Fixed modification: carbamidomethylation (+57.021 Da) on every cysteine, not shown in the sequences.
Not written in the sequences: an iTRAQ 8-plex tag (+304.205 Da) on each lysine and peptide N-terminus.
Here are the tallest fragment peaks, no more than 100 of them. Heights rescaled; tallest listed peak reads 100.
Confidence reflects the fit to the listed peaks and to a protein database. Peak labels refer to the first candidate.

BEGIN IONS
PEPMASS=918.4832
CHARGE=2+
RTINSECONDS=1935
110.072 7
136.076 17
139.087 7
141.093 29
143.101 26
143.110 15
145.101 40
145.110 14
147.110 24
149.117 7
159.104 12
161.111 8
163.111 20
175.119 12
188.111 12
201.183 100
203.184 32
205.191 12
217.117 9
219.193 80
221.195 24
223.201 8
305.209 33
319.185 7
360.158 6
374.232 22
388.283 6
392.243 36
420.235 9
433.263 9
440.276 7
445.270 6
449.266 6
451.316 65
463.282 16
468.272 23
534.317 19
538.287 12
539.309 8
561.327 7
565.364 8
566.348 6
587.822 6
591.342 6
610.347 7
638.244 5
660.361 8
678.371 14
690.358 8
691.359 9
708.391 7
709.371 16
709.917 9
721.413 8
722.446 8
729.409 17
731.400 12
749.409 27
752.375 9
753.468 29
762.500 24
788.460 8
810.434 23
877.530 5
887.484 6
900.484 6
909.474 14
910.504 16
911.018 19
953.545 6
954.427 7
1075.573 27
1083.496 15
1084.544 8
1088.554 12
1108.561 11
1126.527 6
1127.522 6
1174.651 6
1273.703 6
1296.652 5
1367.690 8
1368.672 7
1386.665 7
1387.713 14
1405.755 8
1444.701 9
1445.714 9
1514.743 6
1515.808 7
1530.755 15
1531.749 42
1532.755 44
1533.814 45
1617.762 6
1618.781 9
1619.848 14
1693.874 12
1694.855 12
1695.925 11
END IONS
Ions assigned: nothing assigned
Leading candidate: unassigned
Measured neutral mass: 1834.952 Da

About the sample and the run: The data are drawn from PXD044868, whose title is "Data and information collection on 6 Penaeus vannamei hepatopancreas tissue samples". Species: Penaeus vannamei. Recorded for this sample: material: hepatopancreas; treatment: white spot syndrome virus infection; time: 12 h post infection. Proteolytic enzyme: trypsin. Instrument for these spectra: Q Exactive HF.